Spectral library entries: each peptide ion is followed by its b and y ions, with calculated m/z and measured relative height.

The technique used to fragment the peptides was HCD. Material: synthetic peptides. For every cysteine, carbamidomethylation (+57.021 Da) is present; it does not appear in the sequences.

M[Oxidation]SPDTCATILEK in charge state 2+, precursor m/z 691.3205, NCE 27
147.1128 80 y1
235.0747 460 b2
276.1554 90 y2
389.2395 120 y3
447.1544 10 b4
502.3235 40 y4
574.2868 999 y10^2
603.3712 70 y5
617.8029 40 y11^2
674.4083 80 y6
834.4390 130 y7
935.4866 190 y8
1050.5135 140 y9
1147.5664 779 y10
1234.5984 60 y11

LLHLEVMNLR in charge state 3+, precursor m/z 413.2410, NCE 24
175.1190 90 y1
227.1754 220 b2
267.1469 100 y4^2
288.2030 180 y2
303.6841 90 b5^2
316.6811 20 y5^2
353.2183 30 b6^2
364.2343 180 b3
402.2459 999 y3
477.3184 90 b4
506.2738 110 y8^2
533.2864 679 y4
562.8159 240 y9^2
606.3610 539 b5
632.3549 140 y5
705.4294 430 b6
761.3975 50 y6
836.4698 20 b7
874.4815 80 y7

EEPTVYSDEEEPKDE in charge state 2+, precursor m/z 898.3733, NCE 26
259.0925 140 b2
263.0874 20 y2
391.1823 30 y3
457.1929 30 b4
488.2351 500 y4
556.2613 60 b5
617.2777 60 y5
719.3246 40 b6
746.3203 40 y6
769.3307 999 y13^2
875.3629 40 y7
921.3836 20 b8
990.3898 50 y8
1050.4263 70 b9
1077.4219 190 y9
1240.4852 350 y10
1308.5114 20 b11
1339.5536 70 y11
1440.6013 30 y12
1537.6541 90 y13

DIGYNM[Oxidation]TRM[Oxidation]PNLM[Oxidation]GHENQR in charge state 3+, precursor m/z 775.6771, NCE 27
229.1183 354 b2
286.1397 483 b3
342.1646 129 y5^2
417.2205 97 y3
444.1931 161 y7^2
449.2031 129 b4
500.7351 161 y8^2
546.2631 97 y4
606.2830 161 y10^2
663.2843 161 b11^2
683.3220 97 y5
740.3434 483 y6
757.8512 161 y12^2
808.3750 290 y13^2
881.8927 129 y14^2
887.3788 290 y7
890.3842 129 b15^2
938.9142 451 y15^2
1000.4629 129 y8
1020.4459 97 y16^2
1048.9565 999 y17^2
1211.5586 97 y10

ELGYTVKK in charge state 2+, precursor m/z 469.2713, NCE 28
147.1128 220 y1
243.1339 120 b2
275.2078 260 y2
300.1554 20 b3
319.6972 50 y5^2
348.2080 310 y6^2
374.2762 110 y3
404.7500 140 y7^2
475.3239 480 y4
638.3872 110 y5
695.4086 999 y6
791.4298 60 b7
808.4927 60 y7

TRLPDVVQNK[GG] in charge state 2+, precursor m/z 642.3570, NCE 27
258.1561 80 b2
261.1557 480 y1
371.2401 170 b3
375.1987 559 y2
455.2613 20 b8^2
468.2929 10 b4
503.2572 230 y3
583.3198 260 b5
591.8331 20 y9^2
602.3256 220 y4
682.3882 500 b6
701.3940 70 y5
781.4567 999 b7
909.5153 849 b8
913.4738 110 y7
1023.5582 509 b9
1026.5579 60 y8

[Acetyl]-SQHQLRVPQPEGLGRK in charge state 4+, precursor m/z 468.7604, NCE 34
147.1128 40 y1
198.0873 10 b3^2
237.1634 50 y4^2
265.6741 130 y5^2
297.8314 20 b7^3
330.1823 20 b8^3
360.2354 330 y3
372.8685 10 b9^3
378.7218 260 y7^2
395.1674 90 b3
396.7092 490 b6^2
446.2434 919 b7^2
473.3195 110 y4
494.7698 260 b8^2
523.2260 100 b4
530.3409 999 y5
538.9777 70 y14^3
558.7991 779 b9^2
636.3100 50 b5
659.3835 270 y6
671.8467 10 b11^2
675.4042 30 y12^2
739.4335 70 y13^2
756.4363 270 y7
792.4111 50 b6
863.4608 30 b15^2
891.4796 100 b7
1116.5908 20 b9

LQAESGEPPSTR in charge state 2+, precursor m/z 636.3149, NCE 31
175.1190 30 y1
242.1499 559 b2
313.1870 170 b3
442.2296 60 b4
460.2514 50 y4
557.3042 779 y5
686.3468 50 y6
715.3257 20 b7
743.3682 220 y7
812.3785 10 b8
830.4003 420 y8
959.4429 320 y9
1030.4800 999 y10

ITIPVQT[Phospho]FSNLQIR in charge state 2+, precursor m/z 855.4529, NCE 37
175.1190 470 y1
215.1390 420 b2
288.2030 180 y2
416.2616 190 y3
529.3456 230 y4
643.3886 340 y5
691.8450 150 y11^2
730.4206 689 y6
877.4890 999 y7

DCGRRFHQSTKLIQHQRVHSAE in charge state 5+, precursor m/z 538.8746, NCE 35
148.0604 999 y1
219.0975 210 y2
306.1296 50 y3
323.1479 30 b5^2
353.1630 50 b8^3
382.1737 50 b9^3
402.2109 10 y10^3
413.7119 10 y7^2
439.9056 30 y11^3
443.1885 40 y4
458.5546 40 b11^3
465.2116 170 b7^2
482.2414 110 y8^2
496.2492 180 b12^3
529.2408 80 b8^2
533.9439 100 b13^3
546.2707 50 y9^2
572.7569 70 b9^2
576.6301 30 b14^3
602.8127 130 y10^2
622.3164 130 b15^3
623.2807 140 b10^2
659.3547 130 y11^2
687.3282 380 b11^2
698.3580 50 y6
717.0363 90 b17^3
723.4022 30 y12^2
743.8702 80 b12^2
750.0591 60 b18^3
795.7454 20 b19^3
800.4123 40 b13^2
826.4166 40 y7
864.4415 20 b14^2
963.4755 20 y8

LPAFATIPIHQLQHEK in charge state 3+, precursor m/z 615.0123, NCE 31
147.1128 70 y1
211.1441 370 b2
271.1401 10 y4^2
276.1554 100 y2
282.1812 170 b3
413.2143 150 y3
429.2496 60 b4
460.2408 300 y7^2
500.2867 40 b5
516.7829 20 y8^2
531.3107 10 b10^2
541.2729 80 y4
565.3093 999 y9^2
595.3400 30 b11^2
601.3344 210 b6
621.8513 190 y10^2
654.3569 150 y5
672.3751 220 y11^2
707.8937 460 y12^2
714.4185 130 b7
781.4279 699 y13^2
782.4155 440 y6
811.4713 10 b8
816.9465 500 y14^2
865.4728 140 y15^2
919.4744 270 y7
924.5553 20 b9
1032.5585 70 y8
1129.6113 939 y9
1242.6953 40 y10
1343.7430 40 y11
1414.7802 10 y12